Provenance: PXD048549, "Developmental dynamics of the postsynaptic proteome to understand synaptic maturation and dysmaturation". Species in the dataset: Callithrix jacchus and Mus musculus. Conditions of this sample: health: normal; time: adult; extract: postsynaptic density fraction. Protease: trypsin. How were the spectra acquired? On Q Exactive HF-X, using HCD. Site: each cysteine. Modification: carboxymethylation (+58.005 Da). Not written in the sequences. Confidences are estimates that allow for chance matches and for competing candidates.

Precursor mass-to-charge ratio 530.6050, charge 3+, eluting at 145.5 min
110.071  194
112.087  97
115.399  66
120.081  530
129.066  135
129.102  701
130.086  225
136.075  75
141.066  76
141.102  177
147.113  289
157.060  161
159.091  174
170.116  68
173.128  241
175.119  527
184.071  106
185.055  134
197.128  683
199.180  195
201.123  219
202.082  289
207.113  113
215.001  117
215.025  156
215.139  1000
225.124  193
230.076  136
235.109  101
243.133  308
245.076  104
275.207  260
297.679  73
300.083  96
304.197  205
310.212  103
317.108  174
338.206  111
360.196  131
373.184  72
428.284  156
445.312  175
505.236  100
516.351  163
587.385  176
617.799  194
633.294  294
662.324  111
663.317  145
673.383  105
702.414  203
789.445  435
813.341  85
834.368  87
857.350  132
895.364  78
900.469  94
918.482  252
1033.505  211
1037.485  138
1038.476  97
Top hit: ELLSNDESDAAGLKK
Match confidence: 99%
Formula: C66H112N18O27; Precursor error: -0.8 ppm; Order taken from the database: E1-L2, S4-N5, G12-L13
Peak identities:
110.071  194 "unassigned"
112.087  97 "unassigned"
115.399  66 "unassigned"
120.081  530 "unassigned"
129.066  135 "unassigned"
129.102  701 "y1-H2O+"
130.086  225 "y1-NH3+"
136.075  75 "unassigned"
141.066  76 "unassigned"
141.102  177 "unassigned"
147.113  289 "y1+"
157.060  161 "unassigned"
159.091  174 "unassigned"
170.116  68 "unassigned"
173.128  241 "unassigned"
175.119  527 "unassigned"
184.071  106 "unassigned"
185.055  134 "unassigned"
197.128  683 "unassigned"
199.180  195 "unassigned"
201.123  219 "unassigned"
202.082  289 "unassigned"
207.113  113 "unassigned"
215.001  117 "unassigned"
215.025  156 "unassigned"
215.139  1000 "a2+"
225.124  193 "b2-H2O+"
230.076  136 "unassigned"
235.109  101 "unassigned"
243.133  308 "b2+"
245.076  104 "unassigned"
275.207  260 "y2+"
297.679  73 "unassigned"
300.083  96 "unassigned"
304.197  205 "unassigned"
310.212  103 "unassigned"
317.108  174 "internal SND"
338.206  111 "b3-H2O+"
360.196  131 "unassigned"
373.184  72 "unassigned"
428.284  156 "y4-NH3+"
445.312  175 "y4+"
505.236  100 "unassigned"
516.351  163 "y5+"
587.385  176 "y6+"
617.799  194 "y12++"
633.294  294 "unassigned"
662.324  111 "unassigned"
663.317  145 "unassigned"
673.383  105 "unassigned"
702.414  203 "y7+"
789.445  435 "y8+"
813.341  85 "unassigned"
834.368  87 "unassigned"
857.350  132 "unassigned"
895.364  78 "unassigned"
900.469  94 "y9-H2O+"
918.482  252 "y9+"
1033.505  211 "y10+"
1037.485  138 "unassigned"
1038.476  97 "unassigned"